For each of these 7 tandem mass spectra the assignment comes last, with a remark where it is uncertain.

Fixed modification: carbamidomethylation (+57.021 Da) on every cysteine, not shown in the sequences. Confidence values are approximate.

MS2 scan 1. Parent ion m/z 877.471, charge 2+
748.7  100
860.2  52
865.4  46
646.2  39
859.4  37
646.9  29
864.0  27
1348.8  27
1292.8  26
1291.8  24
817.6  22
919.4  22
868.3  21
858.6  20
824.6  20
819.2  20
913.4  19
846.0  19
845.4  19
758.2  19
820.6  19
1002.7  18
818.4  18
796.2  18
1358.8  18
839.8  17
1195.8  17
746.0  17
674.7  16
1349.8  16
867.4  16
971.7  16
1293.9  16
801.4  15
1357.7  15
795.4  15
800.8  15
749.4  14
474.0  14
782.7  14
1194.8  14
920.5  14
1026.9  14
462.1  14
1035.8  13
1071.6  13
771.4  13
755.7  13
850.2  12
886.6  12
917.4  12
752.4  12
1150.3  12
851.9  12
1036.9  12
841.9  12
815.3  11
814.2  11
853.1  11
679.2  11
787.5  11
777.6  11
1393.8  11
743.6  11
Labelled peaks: 748.7 (y14(2+)) | 646.2 (y12(2+)) | 1348.8 (y13) | 1291.8 (y12) | 868.3 (parent-H2O(2+)) | 1349.8 (y13 iso1) | 1194.8 (y11) | 462.1 (b4) | 771.4 (b7)
Proposed peptides:
  AWFGPPDVVNPVLVDK isolated at M+1 - weak, 45%

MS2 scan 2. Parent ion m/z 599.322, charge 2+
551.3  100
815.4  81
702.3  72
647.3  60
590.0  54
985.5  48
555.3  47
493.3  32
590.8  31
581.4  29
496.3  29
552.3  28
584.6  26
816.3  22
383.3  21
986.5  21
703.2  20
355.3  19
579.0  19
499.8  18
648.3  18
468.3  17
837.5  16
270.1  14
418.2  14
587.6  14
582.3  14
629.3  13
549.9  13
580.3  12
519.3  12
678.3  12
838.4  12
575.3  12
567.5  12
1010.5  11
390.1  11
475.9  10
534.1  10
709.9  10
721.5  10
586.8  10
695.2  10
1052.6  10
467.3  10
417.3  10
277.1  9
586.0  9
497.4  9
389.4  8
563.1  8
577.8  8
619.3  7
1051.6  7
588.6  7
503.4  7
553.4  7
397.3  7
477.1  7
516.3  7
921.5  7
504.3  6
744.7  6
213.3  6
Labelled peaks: 815.4 (y7) | 702.3 (y6) | 590.0 (parent-H2O(2+)) | 985.5 (y9) | 493.3 (y9(2+)) | 496.3 (b5) | 816.3 (y7 iso1) | 383.3 (b4) | 986.5 (y9 iso1) | 703.2 (y6 iso1) | 355.3 (a4) | 468.3 (a5) | 270.1 (b3) | 549.9 (y10(2+)) | 277.1 (y2-NH3) | 497.4 (b5 iso1) | 1051.6 (b10) | 553.4 (b6)
Proposed peptides:
  VLGILGMM(diox)GFK - weak, 55%
  VLGILGM(diox)MGFK - very weak, 35%
The doubt is over which residue is modified.

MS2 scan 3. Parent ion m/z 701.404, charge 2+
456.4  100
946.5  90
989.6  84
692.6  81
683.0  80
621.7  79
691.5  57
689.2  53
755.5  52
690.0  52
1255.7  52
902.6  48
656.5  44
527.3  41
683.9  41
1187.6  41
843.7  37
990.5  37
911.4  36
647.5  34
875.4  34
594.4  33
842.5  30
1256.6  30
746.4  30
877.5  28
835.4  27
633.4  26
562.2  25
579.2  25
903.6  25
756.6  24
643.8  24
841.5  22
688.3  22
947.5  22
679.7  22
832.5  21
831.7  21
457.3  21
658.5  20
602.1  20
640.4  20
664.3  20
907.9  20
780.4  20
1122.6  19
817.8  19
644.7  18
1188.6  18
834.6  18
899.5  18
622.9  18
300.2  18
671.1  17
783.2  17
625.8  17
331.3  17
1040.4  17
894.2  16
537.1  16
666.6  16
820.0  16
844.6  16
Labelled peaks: 456.4 (y4) | 946.5 (b9) | 989.6 (y9) | 692.6 (parent-H2O(2+)) | 755.5 (y7) | 1255.7 (b12) | 902.6 (y8) | 656.5 (y6) | 527.3 (y5) | 990.5 (y9 iso1) | 647.5 (b6) | 875.4 (b8) | 1256.6 (b12 iso1) | 746.4 (b7) | 903.6 (y8 iso1) | 756.6 (y7 iso1) | 947.5 (b9 iso1) | 457.3 (y4 iso1) | 300.2 (b3)
Proposed peptides:
  ALDISFVEAPLVK - very strong, 99%

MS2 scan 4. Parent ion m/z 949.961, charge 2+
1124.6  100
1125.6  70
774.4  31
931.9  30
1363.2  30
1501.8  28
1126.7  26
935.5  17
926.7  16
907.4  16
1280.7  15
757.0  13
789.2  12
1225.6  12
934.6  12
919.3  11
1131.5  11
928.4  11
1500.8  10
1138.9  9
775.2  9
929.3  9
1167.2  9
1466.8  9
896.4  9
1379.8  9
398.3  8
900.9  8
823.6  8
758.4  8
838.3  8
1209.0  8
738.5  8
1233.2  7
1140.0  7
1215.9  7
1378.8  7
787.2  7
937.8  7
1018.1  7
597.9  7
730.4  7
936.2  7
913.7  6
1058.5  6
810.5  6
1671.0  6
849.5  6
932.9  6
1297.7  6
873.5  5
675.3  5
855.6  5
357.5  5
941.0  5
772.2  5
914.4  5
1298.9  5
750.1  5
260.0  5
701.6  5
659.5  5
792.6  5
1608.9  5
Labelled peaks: 1124.6 (y11) | 1125.6 (y11 iso1) | 774.4 (b7) | 1280.7 (y13) | 928.4 (b9) | 1500.8 (b14) | 775.2 (b7 iso1) | 398.3 (y4) | 1378.8 (y14-NH3) | 675.3 (b6) | 855.6 (y16(2+))
Proposed peptides:
  TSWQDGVPGTTCPIPPGK isolated at M+1 - moderate, 80%

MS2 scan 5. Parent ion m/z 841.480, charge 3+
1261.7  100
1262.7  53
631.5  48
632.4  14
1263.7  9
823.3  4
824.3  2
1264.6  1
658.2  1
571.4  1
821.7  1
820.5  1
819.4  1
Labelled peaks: no ion series assigned
Proposed peptides: no peptide assigned

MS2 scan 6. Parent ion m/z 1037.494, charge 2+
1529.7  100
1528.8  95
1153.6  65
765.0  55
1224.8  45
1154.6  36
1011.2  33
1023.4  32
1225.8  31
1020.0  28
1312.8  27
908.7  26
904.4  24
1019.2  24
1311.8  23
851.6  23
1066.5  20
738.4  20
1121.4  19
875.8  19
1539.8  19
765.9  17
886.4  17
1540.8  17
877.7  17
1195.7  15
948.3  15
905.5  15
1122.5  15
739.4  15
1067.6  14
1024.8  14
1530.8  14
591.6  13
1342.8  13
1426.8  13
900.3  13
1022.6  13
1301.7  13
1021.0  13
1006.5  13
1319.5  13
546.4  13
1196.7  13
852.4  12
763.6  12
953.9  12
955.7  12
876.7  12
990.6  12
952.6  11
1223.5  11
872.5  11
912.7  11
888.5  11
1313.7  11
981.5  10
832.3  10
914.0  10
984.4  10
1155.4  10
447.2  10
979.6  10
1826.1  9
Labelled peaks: 1153.6 (y9) | 1224.8 (y10) | 1154.6 (y9 iso1) | 1225.8 (y10 iso1) | 908.7 (y15(2+)) | 904.4 (b8-NH3) | 1311.8 (y11) | 851.6 (y6) | 1066.5 (y8) | 738.4 (y5) | 1539.8 (y13) | 1540.8 (y13 iso1) | 905.5 (b8-NH3 iso1) | 1067.6 (y8 iso1) | 591.6 (y4) | 1319.5 (b12-NH3) | 1223.5 (b11) | 832.3 (b7-H2O) | 979.6 (y7)
Proposed peptides:
  EEFENNSASSQIFW(diox)LLK - strong, 85%

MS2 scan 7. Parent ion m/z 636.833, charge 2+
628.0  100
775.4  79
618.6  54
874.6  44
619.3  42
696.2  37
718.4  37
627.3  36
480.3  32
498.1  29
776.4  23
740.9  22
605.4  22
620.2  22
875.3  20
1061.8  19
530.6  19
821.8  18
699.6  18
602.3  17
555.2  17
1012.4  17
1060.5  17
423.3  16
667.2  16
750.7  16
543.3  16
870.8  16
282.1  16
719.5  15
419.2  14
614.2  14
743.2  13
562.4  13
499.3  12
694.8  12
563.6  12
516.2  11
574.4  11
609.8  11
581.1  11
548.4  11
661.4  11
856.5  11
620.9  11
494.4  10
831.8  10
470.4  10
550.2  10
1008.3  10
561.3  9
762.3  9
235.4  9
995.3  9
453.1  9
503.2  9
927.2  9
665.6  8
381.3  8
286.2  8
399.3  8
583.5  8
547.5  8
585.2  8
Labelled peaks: 628.0 (parent-H2O(2+)) | 775.4 (y8) | 874.6 (y9) | 718.4 (y7) | 480.3 (b5-H2O) | 776.4 (y8 iso1) | 555.2 (b6) | 1060.5 (y11) | 282.1 (b3-H2O) | 719.5 (y7 iso1) | 661.4 (y6) | 470.4 (a5) | 503.2 (y4) | 381.3 (b4-H2O) | 399.3 (b4)
Proposed peptides:
  VLSVVGGTGEFAH - very strong, 99%

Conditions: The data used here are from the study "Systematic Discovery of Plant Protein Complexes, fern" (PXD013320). Biological source: Ceratopteris richardii. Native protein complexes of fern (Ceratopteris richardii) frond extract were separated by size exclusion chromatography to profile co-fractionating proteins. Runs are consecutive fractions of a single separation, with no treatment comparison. Digestion protease: trypsin. Analysis was carried out on Orbitrap Fusion. MS2 resolution: low (0.5 m/z tolerance).